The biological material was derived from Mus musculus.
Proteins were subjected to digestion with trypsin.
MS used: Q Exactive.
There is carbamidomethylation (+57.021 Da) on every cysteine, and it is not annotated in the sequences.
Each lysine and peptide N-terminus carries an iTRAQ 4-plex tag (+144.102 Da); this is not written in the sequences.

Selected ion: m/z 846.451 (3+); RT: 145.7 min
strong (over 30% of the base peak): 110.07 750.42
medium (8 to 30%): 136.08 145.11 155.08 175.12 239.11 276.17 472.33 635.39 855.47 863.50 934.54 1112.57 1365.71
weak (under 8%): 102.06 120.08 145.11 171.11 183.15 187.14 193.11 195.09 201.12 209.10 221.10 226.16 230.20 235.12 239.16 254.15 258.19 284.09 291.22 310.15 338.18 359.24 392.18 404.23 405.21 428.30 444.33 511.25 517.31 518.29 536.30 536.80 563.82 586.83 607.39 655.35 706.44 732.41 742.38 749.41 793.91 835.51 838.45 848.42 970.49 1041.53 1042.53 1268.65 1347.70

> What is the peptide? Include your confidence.
1) LTLYDIAHTPGVAADLSHIETR [0.99]

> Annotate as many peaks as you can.
175.12 -> y1, 276.17 -> y2, 405.21 -> y3, 518.29 -> y4, 655.35 -> y5, 742.38 -> y6, 855.47 -> y7, 970.49 -> y8, 1041.53 -> y9, 1112.57 -> y10, 1268.65 -> y12, 1365.71 -> y13, 258.19 -> b1, 359.24 -> b2, 472.33 -> b3, 635.39 -> b4, 750.42 -> b5, 863.50 -> b6, 934.54 -> b7, 536.30 -> b8²⁺, 586.83 -> b9²⁺, 838.45 -> y7-NH3, 1347.70 -> y13-H2O, 732.41 -> b5-H2O, 230.20 -> a1, 444.33 -> a3, 607.39 -> a4, 835.51 -> a6, 155.08 -> int(PG), 171.11 -> int(VA), 201.12 -> int(LS), 209.10 -> int(AH), 221.10 -> int(HT-H2O), 239.11 -> int(HT), 254.15 -> int(PGV), 310.15 -> int(AHT), 338.18 -> int(LSH), 392.18 -> int(LYD), 511.25 -> int(PGVAAD), 102.06 -> Imm-E, 110.07 -> Imm-H, 136.08 -> Imm-Y, 145.11 -> whole tag, 1042.53 -> y9+i